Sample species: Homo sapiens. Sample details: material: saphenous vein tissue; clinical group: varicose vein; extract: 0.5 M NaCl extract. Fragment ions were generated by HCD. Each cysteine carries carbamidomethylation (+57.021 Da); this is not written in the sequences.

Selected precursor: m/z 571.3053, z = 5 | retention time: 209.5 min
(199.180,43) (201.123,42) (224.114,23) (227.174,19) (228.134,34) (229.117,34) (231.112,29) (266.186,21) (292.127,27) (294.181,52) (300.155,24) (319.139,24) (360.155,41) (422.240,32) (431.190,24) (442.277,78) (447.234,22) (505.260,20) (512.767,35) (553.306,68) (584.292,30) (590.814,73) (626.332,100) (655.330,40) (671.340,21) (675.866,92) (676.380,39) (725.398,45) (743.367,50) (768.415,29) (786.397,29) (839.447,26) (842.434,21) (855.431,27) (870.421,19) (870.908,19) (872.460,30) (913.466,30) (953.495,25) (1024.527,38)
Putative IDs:
1. (carb)-EFTPPVQAAYQKVVAGVANALAHKYH | fair
2. EFTPPVQAAYQK(carb)VVAGVANALAHKYH | speculative
Protein match: Hemoglobin subunit beta (HBB, P68871) | Residues: 122-147 | Taxon: Homo sapiens
Peak identities for the first candidate:
(199.180,43) [?] (201.123,42) [?] (224.114,23) [?] (227.174,19) [?] (228.134,34) [int. VQ] (229.117,34) [?] (231.112,29) [?] (266.186,21) [?] (292.127,27) [a2] (294.181,52) [int. PPV] (300.155,24) [?] (319.139,24) [y2] (360.155,41) [?] (422.240,32) [int. PPVQ] (431.190,24) [?] (442.277,78) [?] (447.234,22) [y3] (505.260,20) [?] (512.767,35) [y9++] (553.306,68) [?] (584.292,30) [y4] (590.814,73) [y11++] (626.332,100) [y12++] (655.330,40) [y5] (671.340,21) [?] (675.866,92) [y13++] (676.380,39) [?] (725.398,45) [y14++] (743.367,50) [b13-NH3++] (768.415,29) [y6] (786.397,29) [?] (839.447,26) [y7] (842.434,21) [?] (855.431,27) [?] (870.421,19) [?] (870.908,19) [?] (872.460,30) [?] (913.466,30) [?] (953.495,25) [y8] (1024.527,38) [y9]